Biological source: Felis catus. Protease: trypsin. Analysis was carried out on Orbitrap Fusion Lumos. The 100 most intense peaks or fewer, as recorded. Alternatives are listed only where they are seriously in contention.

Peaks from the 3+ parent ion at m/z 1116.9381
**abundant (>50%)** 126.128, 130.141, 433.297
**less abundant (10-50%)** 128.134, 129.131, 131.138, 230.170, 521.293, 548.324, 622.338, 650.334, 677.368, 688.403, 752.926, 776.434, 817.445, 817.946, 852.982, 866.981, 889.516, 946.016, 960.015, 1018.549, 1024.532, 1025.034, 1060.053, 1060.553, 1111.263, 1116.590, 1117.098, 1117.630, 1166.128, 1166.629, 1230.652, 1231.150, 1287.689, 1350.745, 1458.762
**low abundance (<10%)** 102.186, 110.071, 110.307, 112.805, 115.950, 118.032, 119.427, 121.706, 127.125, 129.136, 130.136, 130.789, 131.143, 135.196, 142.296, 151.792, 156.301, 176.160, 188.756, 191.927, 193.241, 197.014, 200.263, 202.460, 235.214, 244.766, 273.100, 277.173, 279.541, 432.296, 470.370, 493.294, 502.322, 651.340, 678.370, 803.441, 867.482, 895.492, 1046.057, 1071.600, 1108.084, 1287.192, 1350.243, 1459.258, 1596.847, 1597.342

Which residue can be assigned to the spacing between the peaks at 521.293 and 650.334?
Spacing 129.041 -> glutamate (E), residue mass 129.043.

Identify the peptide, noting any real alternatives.
(tmt)-SGFEPASLK(tmt)EEVGEEAIVELVEN(deam)GK(tmt), probability 99%

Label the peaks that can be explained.
433.297 y2 | 130.141 reporter | 126.128 reporter | 230.170 whole tag | 128.134 reporter | 1060.053 b16²⁺ | 1024.532 b15²⁺ | 650.334 b4 | 1060.553 b16²⁺ iso1 | 548.324 y3 | 817.445 b11²⁺ | 129.131 reporter | 1230.652 b19²⁺ | 677.368 y4 | 960.015 b14²⁺ | 752.926 b10²⁺ | 1231.150 b19²⁺ iso1 | 866.981 b12²⁺ | 1025.034 b15²⁺ iso1 | 1166.128 b18²⁺ | 1166.629 b18²⁺ iso1 | 1287.689 b20²⁺ iso1 | 131.138 reporter | 1018.549 b8 | 889.516 y6 | 1458.762 b23²⁺ | 688.403 b9²⁺ | 1350.745 y21²⁺ iso1 | 1111.263 precursor-NH3³⁺ | 521.293 b3 | 776.434 y5 | 817.946 b11²⁺ iso1 | 622.338 a4 | 493.294 a3 | 1459.258 b23²⁺ iso1 | 651.340 b4 iso1 | 1350.243 y21²⁺ | 867.482 b12²⁺ iso1 | 678.370 y4 iso1 | 1287.192 b20²⁺ | 127.125 reporter | 130.136 reporter | 895.492 b13²⁺ | 1108.084 b17-NH3²⁺ | 129.136 reporter | 131.143 reporter

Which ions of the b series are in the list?
b3, b4, b8, b9, b10, b11, b12, b13, b14, b15, b16, b18, b19, b20 and b23.

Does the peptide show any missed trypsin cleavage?
No cut occurred after K9, so the count is 1.